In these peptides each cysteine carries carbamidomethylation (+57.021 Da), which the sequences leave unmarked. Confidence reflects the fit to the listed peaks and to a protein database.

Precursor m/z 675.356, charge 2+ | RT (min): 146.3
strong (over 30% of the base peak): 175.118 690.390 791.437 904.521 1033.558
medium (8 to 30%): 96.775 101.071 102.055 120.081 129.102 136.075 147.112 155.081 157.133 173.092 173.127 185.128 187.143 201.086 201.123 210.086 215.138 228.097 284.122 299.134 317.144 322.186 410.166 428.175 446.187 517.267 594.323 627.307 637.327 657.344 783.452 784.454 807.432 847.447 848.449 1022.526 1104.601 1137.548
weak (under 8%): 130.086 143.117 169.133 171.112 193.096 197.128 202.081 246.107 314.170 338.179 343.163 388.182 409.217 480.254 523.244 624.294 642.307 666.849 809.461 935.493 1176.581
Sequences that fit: {"GSTAELTPLAAYR": "99%"}
Intensity explained: 54%
Bond coverage: 9 of 12
Neutral mass: 1348.697 Da
Order taken from the database: G1-T3, P8-L9
Peak annotations: 102.06 is Imm-E, 136.08 is Imm-Y, 155.08 is int(TA-H2O), 157.13 is int(LA-CO), 173.09 is int(TA), 175.12 is y1+, 185.13 is int(LA), 201.09 is int(AE), 228.10 is b3-H2O+, 246.11 is b3+, 299.13 is b4-H2O+, 314.17 is int(AEL), 317.14 is b4+, 338.18 is y2+, 409.22 is y3+, 428.18 is b5-H2O+, 446.19 is b5+, 480.25 is y4+, 594.32 is y11-H2O++, 642.31 is b7-H2O+, 690.39 is y6+, 791.44 is y7+, 904.52 is y8+, 1033.56 is y9+, 1104.60 is y10+
Another precursor seems to contribute: LTDSQGLTVDFR/2 at m/z 676.34, with 215.14 is b2+, 322.19 is y2+, 637.33 is y5+, 807.43 is y7+, 935.49 is y8+, 1022.53 is y9+, 1137.55 is y10+

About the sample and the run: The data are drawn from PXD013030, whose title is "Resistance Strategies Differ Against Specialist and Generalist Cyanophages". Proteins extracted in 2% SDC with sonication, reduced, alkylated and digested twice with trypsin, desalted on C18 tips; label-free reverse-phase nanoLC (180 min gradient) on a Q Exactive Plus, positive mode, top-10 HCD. The sample: organism: Synechococcus; treatment: cyanophage infection. Protease: trypsin. The method of fragmentation was HCD.